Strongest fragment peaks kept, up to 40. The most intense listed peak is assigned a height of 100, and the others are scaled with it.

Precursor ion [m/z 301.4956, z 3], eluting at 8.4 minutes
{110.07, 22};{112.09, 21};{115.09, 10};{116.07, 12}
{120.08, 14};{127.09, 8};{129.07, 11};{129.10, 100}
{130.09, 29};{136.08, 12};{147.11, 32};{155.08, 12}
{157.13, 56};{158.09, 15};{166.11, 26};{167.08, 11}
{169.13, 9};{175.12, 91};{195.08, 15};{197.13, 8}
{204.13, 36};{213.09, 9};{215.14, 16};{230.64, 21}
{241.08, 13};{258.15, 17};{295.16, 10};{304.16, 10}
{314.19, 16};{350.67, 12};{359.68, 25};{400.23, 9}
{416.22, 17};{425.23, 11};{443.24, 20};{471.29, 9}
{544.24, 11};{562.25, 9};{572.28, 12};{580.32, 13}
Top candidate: ALEEERR
Estimated confidence: 0.98
Not ruled out: none found
Elemental formula: C36H63N13O14; Mass error: +3.6 ppm; Explained intensity: 44%; Bond coverage: 6 of 6; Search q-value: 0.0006; Precursor neutral mass: 901.465 Da; Residues whose order the peaks leave open: none
Peak labels: 175.12 = y1; 166.11 = y2^2; 230.64 = y3^2; 295.16 = y4^2; 359.68 = y5^2; 416.22 = y6^2; 158.09 = y1-17; 314.19 = y2-17; 443.24 = y3-17; 572.28 = y4-17; 350.67 = y5-18^2; 157.13 = a2; 544.24 = EEER internal; 112.09 = imm(R-17)

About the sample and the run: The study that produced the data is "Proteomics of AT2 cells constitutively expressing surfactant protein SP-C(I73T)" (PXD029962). This one is from Mus musculus. The enzyme used for digestion was trypsin. Acquisition: HCD on Q Exactive HF.